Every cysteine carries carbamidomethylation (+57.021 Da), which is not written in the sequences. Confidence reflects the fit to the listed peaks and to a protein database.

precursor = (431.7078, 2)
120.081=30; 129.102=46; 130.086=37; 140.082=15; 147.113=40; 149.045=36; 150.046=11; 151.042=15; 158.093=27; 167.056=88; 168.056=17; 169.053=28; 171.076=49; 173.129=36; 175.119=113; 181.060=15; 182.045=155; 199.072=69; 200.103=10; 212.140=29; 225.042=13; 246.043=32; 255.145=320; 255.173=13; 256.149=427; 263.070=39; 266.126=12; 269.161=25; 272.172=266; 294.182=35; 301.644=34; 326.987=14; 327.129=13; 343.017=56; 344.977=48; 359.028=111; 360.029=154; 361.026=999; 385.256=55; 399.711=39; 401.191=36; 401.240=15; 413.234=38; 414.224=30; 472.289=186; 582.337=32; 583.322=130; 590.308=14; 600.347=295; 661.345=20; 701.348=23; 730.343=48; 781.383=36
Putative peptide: DM(ox)QSLPR
Posterior probability: 99%
Modified residues: oxidation on M2; Elemental formula: C34H59N11O13S; Calculated mass: 861.4015 Da; Mass error: -0.5 ppm; Matched intensity: 35%; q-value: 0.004; Stretches of unproven order: D1-M2
Explained peaks:
mz,ion
158.093,y1-NH3
175.119,y1
199.072,b2-CH4SO
255.145,y2-NH3
263.070,b2
272.172,y2
327.129,b3-CH4SO
385.256,y3
399.711,prec-CH4SO^2
472.289,y4
582.337,y5-H2O
583.322,y5-NH3
600.347,y5

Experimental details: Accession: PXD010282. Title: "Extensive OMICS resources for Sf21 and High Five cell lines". The study's record names Spodoptera frugiperda and Trichoplusia ni. Experimental condition: strain: High Five; material: cells; extract: tryptic peptides, high pH reversed-phase prefractionated; method: MaxQuant Andromeda peak list, HCD FTMS. Proteins were proteolysed with trypsin. Note that fragments of known charge are reported as if singly charged.